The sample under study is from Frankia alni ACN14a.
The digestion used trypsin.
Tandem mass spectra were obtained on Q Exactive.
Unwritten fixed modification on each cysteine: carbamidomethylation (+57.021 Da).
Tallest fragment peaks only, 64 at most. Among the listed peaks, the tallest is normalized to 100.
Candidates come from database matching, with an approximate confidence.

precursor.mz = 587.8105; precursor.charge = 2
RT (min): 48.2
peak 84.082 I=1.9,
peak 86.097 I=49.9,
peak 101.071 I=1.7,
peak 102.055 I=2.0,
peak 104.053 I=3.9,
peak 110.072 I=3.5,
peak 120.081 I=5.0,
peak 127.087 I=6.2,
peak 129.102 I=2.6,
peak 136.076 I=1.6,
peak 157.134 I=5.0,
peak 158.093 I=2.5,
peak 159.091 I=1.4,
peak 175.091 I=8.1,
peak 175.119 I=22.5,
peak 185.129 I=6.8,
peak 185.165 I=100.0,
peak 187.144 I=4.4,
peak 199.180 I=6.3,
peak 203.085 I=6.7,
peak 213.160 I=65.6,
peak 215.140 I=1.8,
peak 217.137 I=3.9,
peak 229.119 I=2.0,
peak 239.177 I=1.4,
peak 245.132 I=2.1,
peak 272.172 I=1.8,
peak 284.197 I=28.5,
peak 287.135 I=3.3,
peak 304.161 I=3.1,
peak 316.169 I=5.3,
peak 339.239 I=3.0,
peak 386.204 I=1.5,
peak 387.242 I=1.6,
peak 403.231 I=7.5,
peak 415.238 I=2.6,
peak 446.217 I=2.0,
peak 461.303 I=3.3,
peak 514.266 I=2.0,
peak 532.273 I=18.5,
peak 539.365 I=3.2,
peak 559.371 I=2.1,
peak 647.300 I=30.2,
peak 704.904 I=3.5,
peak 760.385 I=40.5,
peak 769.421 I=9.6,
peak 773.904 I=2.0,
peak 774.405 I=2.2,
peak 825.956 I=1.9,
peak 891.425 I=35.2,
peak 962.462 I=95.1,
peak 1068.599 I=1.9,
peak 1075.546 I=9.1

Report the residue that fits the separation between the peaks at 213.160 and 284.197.
The interval measures 71.037 and matches alanine (A), residue mass 71.037.

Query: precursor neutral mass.
1173.606 Da. Working: subtract the proton mass 1.00728 from the m/z, then multiply by 2.

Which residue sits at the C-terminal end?
Arginine, symbol R.

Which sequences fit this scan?
VLAMLDEVER
Match confidence: 0.99

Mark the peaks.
{"86.097": "immonium L/I", "102.055": "immonium E", "104.053": "immonium M", "157.134": "internal-LA-CO", "158.093": "y(1)-NH3", "175.091": "internal-AM-CO", "175.119": "y(1)", "185.129": "internal-LA", "185.165": "a(2)", "203.085": "internal-AM", "213.160": "b(2)", "217.137": "internal-ML-CO", "229.119": "internal-LD", "245.132": "internal-ML", "284.197": "b(3)", "287.135": "y(2)-NH3", "304.161": "y(2)", "316.169": "internal-LAM", "386.204": "y(3)-NH3", "387.242": "a(4)", "403.231": "y(3)", "415.238": "b(4)", "446.217": "y(7)^2+", "514.266": "y(4)-H2O", "532.273": "y(4)", "647.300": "y(5)", "760.385": "y(6)", "891.425": "y(7)", "962.462": "y(8)", "1075.546": "y(9)"}